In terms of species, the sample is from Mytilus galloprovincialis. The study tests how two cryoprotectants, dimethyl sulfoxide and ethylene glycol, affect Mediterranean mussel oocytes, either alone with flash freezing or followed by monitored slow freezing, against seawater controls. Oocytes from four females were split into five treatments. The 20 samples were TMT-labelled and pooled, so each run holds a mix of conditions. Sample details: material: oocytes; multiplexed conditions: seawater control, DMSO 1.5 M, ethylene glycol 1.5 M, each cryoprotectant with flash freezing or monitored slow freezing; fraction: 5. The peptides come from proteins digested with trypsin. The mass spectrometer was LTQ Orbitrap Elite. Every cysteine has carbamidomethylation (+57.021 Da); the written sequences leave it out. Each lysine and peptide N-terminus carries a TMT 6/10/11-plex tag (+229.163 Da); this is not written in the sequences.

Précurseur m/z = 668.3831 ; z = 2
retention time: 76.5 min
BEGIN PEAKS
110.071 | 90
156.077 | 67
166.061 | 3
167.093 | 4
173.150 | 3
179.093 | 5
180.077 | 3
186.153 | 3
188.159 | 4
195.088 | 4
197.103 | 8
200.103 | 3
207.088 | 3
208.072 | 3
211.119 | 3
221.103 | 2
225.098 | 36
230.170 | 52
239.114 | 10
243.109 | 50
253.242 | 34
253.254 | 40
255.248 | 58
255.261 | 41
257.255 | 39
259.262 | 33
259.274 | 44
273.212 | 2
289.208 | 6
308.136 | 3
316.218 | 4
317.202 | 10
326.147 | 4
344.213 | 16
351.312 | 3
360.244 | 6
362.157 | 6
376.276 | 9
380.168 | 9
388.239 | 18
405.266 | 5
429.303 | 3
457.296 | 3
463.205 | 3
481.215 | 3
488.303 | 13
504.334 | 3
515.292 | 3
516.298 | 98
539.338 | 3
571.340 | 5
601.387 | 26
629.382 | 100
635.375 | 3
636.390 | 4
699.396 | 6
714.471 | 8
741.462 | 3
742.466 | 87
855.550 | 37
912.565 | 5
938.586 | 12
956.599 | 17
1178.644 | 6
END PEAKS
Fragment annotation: b4 = 629.382 | b3 = 516.298 | imm H = 110.071 | b5 = 742.466 | y1 = 156.077 | intact tag = 230.170 | y2 = 243.109 | b6 = 855.550 | y2-H2O = 225.098 | a4 = 601.387 | b2 = 388.239 | b7 = 956.599 | a3 = 488.303 | b7-H2O = 938.586 | TH internal = 239.114 | b1 = 317.202 | y3 = 380.168 | a5 = 714.471 | a1 = 289.208 | y3-H2O = 362.157 | a2 = 360.244 | THS internal = 326.147 | y4 = 481.215 | TH-CO internal = 211.119 | AQ internal = 200.103 | THS-H2O internal = 308.136 | y4-H2O = 463.205 | TH-H2O internal = 221.103
What it could be:
1. SAQILLTHSH (confidence 0.99)
Molecular formula: C56[13C]4H99N16[15N]O17
Residues whose order the peaks leave open: none